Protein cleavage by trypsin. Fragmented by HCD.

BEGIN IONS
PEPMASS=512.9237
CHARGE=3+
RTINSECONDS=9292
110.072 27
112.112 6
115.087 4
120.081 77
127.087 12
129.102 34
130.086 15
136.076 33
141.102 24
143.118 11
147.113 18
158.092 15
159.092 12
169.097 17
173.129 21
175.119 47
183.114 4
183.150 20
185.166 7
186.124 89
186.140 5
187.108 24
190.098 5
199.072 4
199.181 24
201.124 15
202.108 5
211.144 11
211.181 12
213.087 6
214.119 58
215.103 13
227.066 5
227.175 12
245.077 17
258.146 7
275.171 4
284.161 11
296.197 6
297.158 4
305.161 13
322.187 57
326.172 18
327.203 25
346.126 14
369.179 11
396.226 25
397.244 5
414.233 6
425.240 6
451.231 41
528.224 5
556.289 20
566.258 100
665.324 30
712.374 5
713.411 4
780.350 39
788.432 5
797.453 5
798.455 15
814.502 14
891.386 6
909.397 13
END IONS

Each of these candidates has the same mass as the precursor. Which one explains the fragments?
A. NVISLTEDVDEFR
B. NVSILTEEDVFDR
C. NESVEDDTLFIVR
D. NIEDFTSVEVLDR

A

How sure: very high
Peak annotations: 175.119 y1, 322.187 y2, 451.231 y3, 566.258 y4, 665.324 y5, 780.350 y6, 909.397 y7, 214.119 b2, 327.203 b3, 414.233 b4, 158.092 y1-NH3, 305.161 y2-NH3, 891.386 y7-H2O, 396.226 b4-H2O, 186.124 a2, 173.129 int(IS-CO), 183.114 int(IS-H2O), 187.108 int(DV-CO), 201.124 int(IS), 215.103 int(DV), 227.066 int(ED-H2O), 245.077 int(ED), 346.126 int(TED), 120.081 imm. F